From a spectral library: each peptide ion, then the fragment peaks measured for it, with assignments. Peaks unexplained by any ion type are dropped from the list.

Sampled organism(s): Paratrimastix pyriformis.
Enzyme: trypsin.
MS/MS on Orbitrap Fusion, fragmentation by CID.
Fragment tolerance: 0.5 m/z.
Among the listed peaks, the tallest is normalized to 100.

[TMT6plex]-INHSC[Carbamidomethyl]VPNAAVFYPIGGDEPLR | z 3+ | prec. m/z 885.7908
#1 385.34	4 [y3]
#2 470.76	7 [b6^2]
#3 477.28	6 [y9^2]
#4 611.94	31 [b9^2]
#5 647.47	67 [b10^2]
#6 686.36	8 [y6]
#7 697.07	98 [b11^2]
#8 743.27	9 [y7]
#9 770.60	100 [b12^2]
#10 852.43	66 [b13^2]
#11 856.43	5 [y8]
#12 858.22	10 [y16^2]
#13 908.10	2 [y17^2]
#14 940.47	23 [b6]
#15 941.48	13 [b6 isotope]
#16 953.40	71 [y9]
#17 954.51	42 [y9 isotope]
#18 985.51	6 [b16^2]
#19 1071.55	4 [b18^2]
#20 1116.69	22 [y10]
#21 1263.68	31 [y11]
#22 1362.72	9 [y12]
#23 1363.81	7 [y12 isotope]
#24 1392.77	3 [b11]
#25 1433.84	2 [y13]
#26 1715.96	2 [y16]
#27 1717.04	3 [y16 isotope]
Match probability: 99%